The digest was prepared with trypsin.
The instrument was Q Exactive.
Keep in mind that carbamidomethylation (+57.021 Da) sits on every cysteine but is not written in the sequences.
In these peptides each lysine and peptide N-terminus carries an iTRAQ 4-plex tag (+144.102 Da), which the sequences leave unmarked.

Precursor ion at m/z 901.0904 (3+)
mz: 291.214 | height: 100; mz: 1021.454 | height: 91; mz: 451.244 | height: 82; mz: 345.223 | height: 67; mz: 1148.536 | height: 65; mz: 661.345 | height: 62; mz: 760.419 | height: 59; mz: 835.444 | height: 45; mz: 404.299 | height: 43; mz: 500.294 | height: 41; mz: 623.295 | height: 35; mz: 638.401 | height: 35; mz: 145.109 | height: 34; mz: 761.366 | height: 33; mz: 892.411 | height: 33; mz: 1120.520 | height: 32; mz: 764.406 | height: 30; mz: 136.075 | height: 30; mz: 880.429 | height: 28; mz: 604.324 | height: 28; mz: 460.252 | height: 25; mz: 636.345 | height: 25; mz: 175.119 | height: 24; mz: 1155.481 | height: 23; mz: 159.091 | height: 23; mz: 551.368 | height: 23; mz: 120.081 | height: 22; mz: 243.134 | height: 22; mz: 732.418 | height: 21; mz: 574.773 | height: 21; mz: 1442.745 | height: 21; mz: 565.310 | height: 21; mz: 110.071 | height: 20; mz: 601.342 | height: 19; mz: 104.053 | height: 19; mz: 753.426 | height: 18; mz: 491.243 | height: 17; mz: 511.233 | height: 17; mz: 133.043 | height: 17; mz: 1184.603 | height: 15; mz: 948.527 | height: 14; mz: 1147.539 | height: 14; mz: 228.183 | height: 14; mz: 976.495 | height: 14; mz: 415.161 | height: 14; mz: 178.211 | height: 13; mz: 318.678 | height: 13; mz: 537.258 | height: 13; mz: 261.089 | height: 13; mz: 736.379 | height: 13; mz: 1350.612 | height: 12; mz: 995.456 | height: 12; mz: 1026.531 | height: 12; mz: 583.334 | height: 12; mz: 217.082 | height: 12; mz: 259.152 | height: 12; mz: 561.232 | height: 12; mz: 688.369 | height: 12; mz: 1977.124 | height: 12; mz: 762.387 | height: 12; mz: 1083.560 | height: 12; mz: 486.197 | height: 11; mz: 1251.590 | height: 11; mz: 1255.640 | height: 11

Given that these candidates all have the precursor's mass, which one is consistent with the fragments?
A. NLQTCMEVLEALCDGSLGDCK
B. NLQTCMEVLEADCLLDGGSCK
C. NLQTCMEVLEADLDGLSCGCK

NLQTCMEVLEALCDGSLGDCK, labeled A.

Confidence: 99%
Peaks accounted for: y1 (291.214), b7 (1021.454), y2 (451.244), b3 (500.294), y4 (623.295), intact tag (145.109), b5 (761.366), b6 (892.411), b8 (1120.520), y7 (880.429), y9 (1155.481), b4 (601.342), immonium M (104.053), immonium C(cam) (133.043), y5 (736.379), y8 (995.456), b4-18 (583.334), b1 (259.152)